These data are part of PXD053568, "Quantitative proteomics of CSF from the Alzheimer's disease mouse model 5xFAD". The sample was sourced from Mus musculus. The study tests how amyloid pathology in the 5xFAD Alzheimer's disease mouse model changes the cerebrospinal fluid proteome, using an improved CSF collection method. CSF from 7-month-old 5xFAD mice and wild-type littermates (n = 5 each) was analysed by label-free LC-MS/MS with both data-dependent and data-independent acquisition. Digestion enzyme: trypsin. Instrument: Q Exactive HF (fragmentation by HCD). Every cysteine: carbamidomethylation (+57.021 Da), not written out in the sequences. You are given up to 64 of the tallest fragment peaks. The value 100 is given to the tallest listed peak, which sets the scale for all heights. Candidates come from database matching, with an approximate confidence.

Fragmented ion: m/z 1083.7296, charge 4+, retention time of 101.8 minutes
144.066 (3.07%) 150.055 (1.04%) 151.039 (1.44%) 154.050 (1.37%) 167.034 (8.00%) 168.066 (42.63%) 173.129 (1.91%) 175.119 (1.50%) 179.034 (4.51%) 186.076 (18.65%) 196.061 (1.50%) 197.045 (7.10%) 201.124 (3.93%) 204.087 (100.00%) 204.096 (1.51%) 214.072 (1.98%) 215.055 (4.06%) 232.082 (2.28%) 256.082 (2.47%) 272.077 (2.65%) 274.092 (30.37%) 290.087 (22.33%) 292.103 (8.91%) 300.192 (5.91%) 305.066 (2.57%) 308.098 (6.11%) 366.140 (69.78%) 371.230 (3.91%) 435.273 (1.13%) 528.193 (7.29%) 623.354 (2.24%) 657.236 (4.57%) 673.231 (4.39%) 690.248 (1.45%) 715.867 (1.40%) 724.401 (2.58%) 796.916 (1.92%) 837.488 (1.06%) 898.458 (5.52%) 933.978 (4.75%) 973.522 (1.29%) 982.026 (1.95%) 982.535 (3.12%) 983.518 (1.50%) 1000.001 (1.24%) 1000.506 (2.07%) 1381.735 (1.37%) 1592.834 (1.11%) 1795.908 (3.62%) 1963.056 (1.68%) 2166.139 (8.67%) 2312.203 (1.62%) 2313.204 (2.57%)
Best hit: TVVAPSTEGGLN[Glycan:HexNAc4Hex5Fuc1NeuAc1NeuGc1]LTSTFLR via the M+2 peak, fairly high
Elemental formula: C176H289N29O95
Bonds covered: 8 of 18
Measured neutral mass: 4330.889 Da (M+2 peak)
Order not shown by the fragments: T1-V2, P5-N12, S15-T16, F17-L18
Peak assignments:
144.066 (3.07%)(HexNAc fragment) 150.055 (1.04%)(?) 151.039 (1.44%)(?) 154.050 (1.37%)(?) 167.034 (8.00%)(?) 168.066 (42.63%)(HexNAc-2H2O) 173.129 (1.91%)(a2) 175.119 (1.50%)(y1) 179.034 (4.51%)(?) 186.076 (18.65%)(HexNAc-H2O) 196.061 (1.50%)(?) 197.045 (7.10%)(?) 201.124 (3.93%)(b2) 204.087 (100.00%)(HexNAc) 204.096 (1.51%)(?) 214.072 (1.98%)(?) 215.055 (4.06%)(?) 232.082 (2.28%)(?) 256.082 (2.47%)(?) 272.077 (2.65%)(?) 274.092 (30.37%)(NeuAc-H2O) 290.087 (22.33%)(NeuGc-H2O) 292.103 (8.91%)(NeuAc) 300.192 (5.91%)(b3) 305.066 (2.57%)(?) 308.098 (6.11%)(NeuGc) 366.140 (69.78%)(HexHexNAc) 371.230 (3.91%)(b4) 435.273 (1.13%)(y3) 528.193 (7.29%)(Hex2HexNAc) 623.354 (2.24%)(y5) 657.236 (4.57%)(HexHexNAcNeuAc) 673.231 (4.39%)(?) 690.248 (1.45%)(?) 715.867 (1.40%)(?) 724.401 (2.58%)(y6) 796.916 (1.92%)(y15++) 837.488 (1.06%)(y7) 898.458 (5.52%)(?) 933.978 (4.75%)(?) 973.522 (1.29%)(?) 982.026 (1.95%)(Y0++) 982.535 (3.12%)(Y0++ isotope) 983.518 (1.50%)(?) 1000.001 (1.24%)(?) 1000.506 (2.07%)(?) 1381.735 (1.37%)(?) 1592.834 (1.11%)(y15) 1795.908 (3.62%)(?) 1963.056 (1.68%)(Y0) 2166.139 (8.67%)(Y1) 2312.203 (1.62%)(Y1+Fuc) 2313.204 (2.57%)(Y1+Fuc isotope)